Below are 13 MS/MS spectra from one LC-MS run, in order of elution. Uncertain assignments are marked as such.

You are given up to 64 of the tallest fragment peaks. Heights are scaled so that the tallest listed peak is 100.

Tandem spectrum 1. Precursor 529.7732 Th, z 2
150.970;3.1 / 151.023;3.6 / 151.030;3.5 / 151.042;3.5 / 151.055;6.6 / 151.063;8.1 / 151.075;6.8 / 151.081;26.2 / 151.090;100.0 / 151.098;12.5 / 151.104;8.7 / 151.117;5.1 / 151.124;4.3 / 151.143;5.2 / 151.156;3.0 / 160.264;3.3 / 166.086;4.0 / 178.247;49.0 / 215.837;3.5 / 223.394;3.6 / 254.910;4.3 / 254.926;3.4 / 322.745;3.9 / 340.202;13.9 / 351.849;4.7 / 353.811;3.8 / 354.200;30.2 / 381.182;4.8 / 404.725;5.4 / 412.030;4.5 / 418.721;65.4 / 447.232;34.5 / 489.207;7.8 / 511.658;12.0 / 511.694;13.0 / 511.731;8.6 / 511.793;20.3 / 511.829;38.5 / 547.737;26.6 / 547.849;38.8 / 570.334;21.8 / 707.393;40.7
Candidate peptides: unassigned

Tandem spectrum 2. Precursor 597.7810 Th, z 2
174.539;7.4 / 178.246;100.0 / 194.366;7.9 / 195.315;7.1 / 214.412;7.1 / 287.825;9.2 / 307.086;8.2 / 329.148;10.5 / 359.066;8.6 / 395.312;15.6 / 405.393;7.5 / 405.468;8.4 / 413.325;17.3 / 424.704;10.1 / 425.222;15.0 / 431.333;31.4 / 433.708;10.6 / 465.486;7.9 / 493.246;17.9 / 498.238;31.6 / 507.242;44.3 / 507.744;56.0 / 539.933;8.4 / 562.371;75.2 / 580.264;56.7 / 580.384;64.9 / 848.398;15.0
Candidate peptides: no confident match

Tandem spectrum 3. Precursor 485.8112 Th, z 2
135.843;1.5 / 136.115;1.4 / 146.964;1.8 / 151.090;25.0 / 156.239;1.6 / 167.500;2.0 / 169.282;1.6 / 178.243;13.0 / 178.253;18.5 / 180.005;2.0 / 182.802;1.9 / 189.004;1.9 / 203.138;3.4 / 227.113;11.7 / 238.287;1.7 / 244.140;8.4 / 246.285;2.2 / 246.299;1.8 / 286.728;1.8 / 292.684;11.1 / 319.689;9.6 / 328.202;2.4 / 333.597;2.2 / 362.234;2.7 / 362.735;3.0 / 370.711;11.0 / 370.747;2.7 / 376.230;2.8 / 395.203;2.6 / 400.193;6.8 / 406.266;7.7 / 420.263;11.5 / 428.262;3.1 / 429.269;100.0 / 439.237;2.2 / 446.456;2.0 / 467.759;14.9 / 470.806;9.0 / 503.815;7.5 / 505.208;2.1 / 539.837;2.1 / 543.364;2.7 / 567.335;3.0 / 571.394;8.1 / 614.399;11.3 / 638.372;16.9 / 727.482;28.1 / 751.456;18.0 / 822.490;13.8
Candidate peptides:
1. SRIARALAL (confidence 99%)
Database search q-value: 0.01
Ions assigned: 203.138 y2 | 543.364 y5 | 614.399 y6 | 727.482 y7 | 244.140 b2 | 428.262 b4 | 292.684 b5(2+) | 328.202 b6(2+) | 420.263 b8(2+) | 227.113 b2-17 | 567.335 b5-17 | 638.372 b6-17 | 319.689 b6-17(2+) | 751.456 b7-17 | 376.230 b7-17(2+) | 822.490 b8-17

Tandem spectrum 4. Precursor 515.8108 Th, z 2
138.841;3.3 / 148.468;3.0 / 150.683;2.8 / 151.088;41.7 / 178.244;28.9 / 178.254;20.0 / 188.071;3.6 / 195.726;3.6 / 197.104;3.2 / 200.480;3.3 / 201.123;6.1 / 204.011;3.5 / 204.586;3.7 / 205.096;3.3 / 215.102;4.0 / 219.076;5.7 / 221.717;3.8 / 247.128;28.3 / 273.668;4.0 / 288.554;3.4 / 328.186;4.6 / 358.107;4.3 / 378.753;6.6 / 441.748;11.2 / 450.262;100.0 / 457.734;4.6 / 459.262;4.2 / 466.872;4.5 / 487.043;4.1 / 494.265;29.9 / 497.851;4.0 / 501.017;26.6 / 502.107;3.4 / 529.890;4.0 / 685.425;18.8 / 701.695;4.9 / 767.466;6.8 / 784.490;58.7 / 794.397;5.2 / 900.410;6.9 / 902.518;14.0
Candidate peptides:
1. KSKDILVDL (confidence 95%)
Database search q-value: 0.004
Ions assigned: 247.128 y2 | 902.518 y8 | 685.425 b6 | 784.490 b7 | 450.262 b8(2+) | 328.186 y3-18 | 767.466 b7-17 | 441.748 b8-17(2+) | 215.102 VD internal

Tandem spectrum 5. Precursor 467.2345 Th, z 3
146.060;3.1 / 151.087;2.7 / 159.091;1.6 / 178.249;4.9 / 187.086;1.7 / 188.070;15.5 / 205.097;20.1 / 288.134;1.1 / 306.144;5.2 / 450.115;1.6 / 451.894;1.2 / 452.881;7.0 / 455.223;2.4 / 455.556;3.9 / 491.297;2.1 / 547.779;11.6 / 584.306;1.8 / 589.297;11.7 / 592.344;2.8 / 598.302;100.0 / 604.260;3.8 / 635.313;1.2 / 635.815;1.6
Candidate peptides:
1. FGELEGVSKFTW (confidence 80%)
2. something unlisted (confidence 20%)
Ions assigned: 306.144 y2 | 205.097 b2 | 547.779 b10(2+) | 598.302 b11(2+) | 288.134 y2-18 | 187.086 b2-18 | 589.297 b11-18(2+) | 159.091 imm(W)

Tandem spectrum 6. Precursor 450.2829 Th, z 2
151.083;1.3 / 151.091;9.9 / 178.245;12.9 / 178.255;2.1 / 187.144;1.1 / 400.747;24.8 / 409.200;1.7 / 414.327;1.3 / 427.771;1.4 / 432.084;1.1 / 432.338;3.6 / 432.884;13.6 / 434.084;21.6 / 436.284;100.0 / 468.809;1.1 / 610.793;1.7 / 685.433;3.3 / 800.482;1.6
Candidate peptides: no reliable match

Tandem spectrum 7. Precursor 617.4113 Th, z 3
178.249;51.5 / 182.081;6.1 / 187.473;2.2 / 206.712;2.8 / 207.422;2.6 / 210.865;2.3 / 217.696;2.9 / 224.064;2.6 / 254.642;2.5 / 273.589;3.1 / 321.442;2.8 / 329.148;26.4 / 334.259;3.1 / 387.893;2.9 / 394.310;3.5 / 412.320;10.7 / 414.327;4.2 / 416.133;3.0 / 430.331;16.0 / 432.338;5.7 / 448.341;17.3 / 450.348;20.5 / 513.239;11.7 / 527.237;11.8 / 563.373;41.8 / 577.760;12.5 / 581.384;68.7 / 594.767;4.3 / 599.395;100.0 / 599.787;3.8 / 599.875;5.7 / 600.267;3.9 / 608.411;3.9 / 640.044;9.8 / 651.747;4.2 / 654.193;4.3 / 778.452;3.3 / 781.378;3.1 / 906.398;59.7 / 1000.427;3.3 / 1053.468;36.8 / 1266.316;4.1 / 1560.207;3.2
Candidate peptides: not identified

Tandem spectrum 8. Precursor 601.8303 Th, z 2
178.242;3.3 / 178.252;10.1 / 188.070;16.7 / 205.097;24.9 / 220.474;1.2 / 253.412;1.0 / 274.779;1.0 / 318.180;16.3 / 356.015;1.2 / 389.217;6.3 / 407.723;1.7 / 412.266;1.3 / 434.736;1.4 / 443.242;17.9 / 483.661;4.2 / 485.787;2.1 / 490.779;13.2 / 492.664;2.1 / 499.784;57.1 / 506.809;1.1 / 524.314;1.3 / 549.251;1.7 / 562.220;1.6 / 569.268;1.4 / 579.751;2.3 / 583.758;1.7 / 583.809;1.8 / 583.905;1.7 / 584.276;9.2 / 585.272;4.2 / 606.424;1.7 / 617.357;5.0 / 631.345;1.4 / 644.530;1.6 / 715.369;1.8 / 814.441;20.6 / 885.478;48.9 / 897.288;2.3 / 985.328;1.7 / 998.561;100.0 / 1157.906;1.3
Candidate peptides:
1. RAALSDTVALW (confidence 95%)
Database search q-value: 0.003
Ions assigned: 205.097 y1 | 318.180 y2 | 389.217 y3 | 412.266 b4 | 715.369 b7 | 814.441 b8 | 407.723 b8(2+) | 885.478 b9 | 443.242 b9(2+) | 998.561 b10 | 499.784 b10(2+) | 490.779 b10-18(2+)

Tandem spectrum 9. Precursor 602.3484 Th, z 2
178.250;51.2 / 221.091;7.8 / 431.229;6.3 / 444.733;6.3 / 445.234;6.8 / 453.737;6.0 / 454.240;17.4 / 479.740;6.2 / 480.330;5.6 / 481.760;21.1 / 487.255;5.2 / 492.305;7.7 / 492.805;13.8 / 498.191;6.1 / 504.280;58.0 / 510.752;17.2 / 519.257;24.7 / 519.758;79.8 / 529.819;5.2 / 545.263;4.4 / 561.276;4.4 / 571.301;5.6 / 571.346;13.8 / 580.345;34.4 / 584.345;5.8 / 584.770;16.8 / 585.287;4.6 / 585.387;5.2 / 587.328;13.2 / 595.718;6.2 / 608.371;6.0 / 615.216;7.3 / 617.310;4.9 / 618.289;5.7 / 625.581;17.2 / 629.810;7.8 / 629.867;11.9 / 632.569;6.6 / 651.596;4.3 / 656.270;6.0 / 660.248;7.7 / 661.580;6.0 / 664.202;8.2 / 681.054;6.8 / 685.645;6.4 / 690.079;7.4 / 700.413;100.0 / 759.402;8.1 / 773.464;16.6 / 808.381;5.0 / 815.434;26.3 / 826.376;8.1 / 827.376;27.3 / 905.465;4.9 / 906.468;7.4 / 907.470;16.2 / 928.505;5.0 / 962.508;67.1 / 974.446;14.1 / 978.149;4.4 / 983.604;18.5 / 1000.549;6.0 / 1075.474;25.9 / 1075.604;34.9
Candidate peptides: no confident match

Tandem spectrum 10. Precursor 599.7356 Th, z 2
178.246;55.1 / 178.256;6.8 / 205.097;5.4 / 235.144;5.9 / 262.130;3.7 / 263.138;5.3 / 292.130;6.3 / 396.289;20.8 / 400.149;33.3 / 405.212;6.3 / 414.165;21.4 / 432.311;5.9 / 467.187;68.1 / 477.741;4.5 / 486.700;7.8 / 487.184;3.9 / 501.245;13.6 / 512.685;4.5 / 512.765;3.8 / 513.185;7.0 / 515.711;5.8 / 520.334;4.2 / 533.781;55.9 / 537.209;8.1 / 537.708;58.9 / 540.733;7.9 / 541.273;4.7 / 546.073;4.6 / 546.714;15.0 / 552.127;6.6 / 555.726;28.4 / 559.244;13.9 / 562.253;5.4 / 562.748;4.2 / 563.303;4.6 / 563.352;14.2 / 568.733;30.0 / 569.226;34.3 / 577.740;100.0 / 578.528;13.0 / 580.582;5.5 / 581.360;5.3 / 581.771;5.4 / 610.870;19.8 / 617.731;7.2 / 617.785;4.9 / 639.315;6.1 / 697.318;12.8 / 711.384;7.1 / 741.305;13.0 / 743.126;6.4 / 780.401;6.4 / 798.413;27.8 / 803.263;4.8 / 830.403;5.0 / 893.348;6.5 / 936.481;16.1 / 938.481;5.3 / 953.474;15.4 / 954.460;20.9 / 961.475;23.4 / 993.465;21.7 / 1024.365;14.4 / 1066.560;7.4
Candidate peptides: none found

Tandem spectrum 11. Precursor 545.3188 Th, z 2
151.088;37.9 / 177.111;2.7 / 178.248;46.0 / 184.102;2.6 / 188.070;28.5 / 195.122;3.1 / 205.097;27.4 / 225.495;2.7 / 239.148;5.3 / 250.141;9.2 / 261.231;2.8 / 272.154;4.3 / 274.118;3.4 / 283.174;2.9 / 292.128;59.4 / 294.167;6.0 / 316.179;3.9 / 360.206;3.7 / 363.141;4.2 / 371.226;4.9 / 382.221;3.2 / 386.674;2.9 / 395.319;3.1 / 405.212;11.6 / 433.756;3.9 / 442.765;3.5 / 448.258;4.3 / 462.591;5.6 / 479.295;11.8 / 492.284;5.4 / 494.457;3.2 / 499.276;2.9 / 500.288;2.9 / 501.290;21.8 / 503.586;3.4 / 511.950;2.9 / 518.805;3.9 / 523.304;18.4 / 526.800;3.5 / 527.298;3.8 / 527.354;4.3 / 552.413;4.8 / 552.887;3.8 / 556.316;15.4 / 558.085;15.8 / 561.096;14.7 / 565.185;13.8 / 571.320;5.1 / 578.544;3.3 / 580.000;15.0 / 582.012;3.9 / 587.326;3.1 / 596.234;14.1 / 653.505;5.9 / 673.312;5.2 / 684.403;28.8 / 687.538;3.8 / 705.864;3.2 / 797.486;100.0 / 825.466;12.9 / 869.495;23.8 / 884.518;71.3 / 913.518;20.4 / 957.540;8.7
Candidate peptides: no peptide assigned
A peptide near this m/z would explain some peaks: VSIRDILSW, 2+, precursor 544.81. Ions: 205.097 y1 | 292.128 y2 | 405.212 y3 | 571.320 b5 | 684.403 b6 | 797.486 b7 | 884.518 b8

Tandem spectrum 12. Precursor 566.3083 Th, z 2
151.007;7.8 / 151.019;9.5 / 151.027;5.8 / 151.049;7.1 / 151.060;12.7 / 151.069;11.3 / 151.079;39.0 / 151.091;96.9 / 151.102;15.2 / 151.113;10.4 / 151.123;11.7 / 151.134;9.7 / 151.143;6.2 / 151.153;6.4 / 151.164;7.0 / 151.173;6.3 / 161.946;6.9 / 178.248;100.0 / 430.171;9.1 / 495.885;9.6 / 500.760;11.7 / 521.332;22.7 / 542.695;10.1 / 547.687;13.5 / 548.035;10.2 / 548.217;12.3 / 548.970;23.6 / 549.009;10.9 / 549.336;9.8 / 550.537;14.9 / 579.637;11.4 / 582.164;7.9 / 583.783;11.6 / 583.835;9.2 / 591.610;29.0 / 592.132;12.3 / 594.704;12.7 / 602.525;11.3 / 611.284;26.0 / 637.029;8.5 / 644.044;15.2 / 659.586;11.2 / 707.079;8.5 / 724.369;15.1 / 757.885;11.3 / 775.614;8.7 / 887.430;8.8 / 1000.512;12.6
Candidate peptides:
1. YLNGYIYIL (confidence 80%)
2. something unlisted (confidence 20%)
Ions assigned: 521.332 y4 | 611.284 b5 | 724.369 b6 | 887.430 b7 | 1000.512 b8

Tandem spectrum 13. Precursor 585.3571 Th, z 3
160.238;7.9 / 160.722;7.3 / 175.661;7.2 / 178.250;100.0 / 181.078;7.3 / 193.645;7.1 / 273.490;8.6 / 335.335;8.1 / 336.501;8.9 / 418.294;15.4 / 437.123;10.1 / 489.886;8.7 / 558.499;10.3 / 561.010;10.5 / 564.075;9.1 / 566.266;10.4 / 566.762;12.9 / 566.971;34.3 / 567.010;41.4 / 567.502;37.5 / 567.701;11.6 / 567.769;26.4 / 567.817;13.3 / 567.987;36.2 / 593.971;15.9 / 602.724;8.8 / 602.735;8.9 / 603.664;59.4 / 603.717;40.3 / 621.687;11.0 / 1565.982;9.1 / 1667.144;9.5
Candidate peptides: not identified

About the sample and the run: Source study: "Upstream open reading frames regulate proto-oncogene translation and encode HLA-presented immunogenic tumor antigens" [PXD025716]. This one is from Homo sapiens. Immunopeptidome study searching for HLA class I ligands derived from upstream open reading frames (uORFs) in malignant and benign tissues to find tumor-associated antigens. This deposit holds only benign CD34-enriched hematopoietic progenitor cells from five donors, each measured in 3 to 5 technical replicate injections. The sample: material: CD34-enriched hematopoietic progenitor cells from mobilized blood; clinical group: benign (no hematological malignancy); extract: HLA class I peptides (W6/32 immunoaffinity); method: nano-LC-MS/MS, Orbitrap Fusion Lumos, CID, positive. Digestion: none; peptides measured without protease treatment. Fragmentation used: CID.